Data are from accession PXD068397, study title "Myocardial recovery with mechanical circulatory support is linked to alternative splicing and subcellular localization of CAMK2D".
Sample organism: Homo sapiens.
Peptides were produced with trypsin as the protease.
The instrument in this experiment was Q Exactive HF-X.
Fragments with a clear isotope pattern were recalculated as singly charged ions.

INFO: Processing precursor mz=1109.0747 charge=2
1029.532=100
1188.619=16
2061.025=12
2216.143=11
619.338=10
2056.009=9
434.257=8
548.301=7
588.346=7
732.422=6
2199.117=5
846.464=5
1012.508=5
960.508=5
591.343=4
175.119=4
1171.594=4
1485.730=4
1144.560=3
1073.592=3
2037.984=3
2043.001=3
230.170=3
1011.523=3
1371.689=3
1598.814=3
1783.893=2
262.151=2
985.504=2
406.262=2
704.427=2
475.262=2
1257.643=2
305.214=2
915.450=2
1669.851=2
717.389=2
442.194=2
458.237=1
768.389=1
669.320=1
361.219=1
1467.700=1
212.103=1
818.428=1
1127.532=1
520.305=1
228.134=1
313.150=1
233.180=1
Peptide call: (+304.21)-ENALNNLDPNTELNVSR
Probability correct: 99%
Molecular formula: C86[13C]7H154N26[15N]2O34
Error: -0.4 ppm
Share of listed intensity explained: 81%
Bond coverage: 14 of 16
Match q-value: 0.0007
Neutral mass: 2216.135 Da
Stretches of unproven order: P9-T11
Annotation: 175.119 is y1; 262.151 is y2; 361.219 is y3; 475.262 is y4; 588.346 is y5; 717.389 is y6; 1029.532 is y9; 1144.560 is y10; 1257.643 is y11; 1371.689 is y12; 1485.730 is y13; 1598.814 is y14; 1669.851 is y15; 1783.893 is y16; 434.257 is b1; 548.301 is b2; 619.338 is b3; 732.422 is b4; 846.464 is b5; 960.508 is b6; 1073.592 is b7; 1188.619 is b8; 458.237 is y4-NH3; 915.450 is y8-NH3; 1011.523 is y9-H2O; 1012.508 is y9-NH3; 1127.532 is y10-NH3; 1171.594 is b8-NH3; 406.262 is a1; 520.305 is a2; 591.343 is a3; 704.427 is a4; 212.103 is PN internal; 228.134 is LN internal; 313.150 is PNT internal; 442.194 is PNTE internal; 669.320 is PNTELN internal; 305.214 is tag ion